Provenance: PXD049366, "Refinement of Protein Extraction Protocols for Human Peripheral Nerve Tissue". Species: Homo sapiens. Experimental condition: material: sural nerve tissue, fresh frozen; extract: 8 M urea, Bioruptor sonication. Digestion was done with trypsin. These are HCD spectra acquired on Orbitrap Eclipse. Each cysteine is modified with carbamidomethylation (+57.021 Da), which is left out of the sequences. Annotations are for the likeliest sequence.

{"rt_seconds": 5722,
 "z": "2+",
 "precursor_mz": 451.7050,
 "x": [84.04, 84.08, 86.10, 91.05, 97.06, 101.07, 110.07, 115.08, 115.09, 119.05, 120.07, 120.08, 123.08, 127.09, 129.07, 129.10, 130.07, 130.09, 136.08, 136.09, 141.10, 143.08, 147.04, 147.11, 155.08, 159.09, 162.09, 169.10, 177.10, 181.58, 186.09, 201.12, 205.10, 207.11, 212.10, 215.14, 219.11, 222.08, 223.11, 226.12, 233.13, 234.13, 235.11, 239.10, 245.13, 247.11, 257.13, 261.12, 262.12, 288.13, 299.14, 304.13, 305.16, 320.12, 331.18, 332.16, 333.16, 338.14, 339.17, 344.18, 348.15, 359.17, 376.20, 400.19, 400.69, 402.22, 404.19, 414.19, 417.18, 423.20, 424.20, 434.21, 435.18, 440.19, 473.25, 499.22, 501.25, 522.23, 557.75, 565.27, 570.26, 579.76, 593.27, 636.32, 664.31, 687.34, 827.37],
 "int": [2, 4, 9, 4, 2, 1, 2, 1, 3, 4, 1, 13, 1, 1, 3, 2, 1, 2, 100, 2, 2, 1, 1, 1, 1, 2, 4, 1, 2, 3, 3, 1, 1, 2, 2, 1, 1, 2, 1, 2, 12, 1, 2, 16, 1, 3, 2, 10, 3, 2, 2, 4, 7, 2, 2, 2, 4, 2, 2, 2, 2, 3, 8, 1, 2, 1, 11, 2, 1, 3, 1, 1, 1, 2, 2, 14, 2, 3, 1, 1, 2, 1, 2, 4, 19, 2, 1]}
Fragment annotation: y2 +YG at 239.10; y4 +PY at 499.22; y5 +A at 570.26; b2 +AG at 129.07; b3 +G at 186.09; b4 +F at 333.16; b5 +A at 404.19; b6 +P at 501.25; b7 +Y at 664.31; b8 +Y at 827.37; a2 at 101.07; a4 at 305.16; a5 at 376.20; a6 at 473.25; a7 at 636.32; int. AP-CO at 141.10; int. AP at 169.10; int. GF-CO at 177.10; int. GF at 205.10; int. FA at 219.11; int. PY-CO at 233.13; int. PY at 261.12; int. GGF at 262.12; int. APY at 332.16; imm. F at 120.08; imm. Y at 136.08
Candidate sequences:
#1 AGGFAPYYG | 99%
Molecular formula: C44H55N9O12
Theoretical neutral mass: 901.3970 Da
Backbone bonds with an ion: 7 of 8
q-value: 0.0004
Protein: Collagen alpha-1(III) chain (COL3A1, P02461)
Species: Homo sapiens
Cleavage: one end was not made by the enzyme
Order not shown by the fragments: A1-G2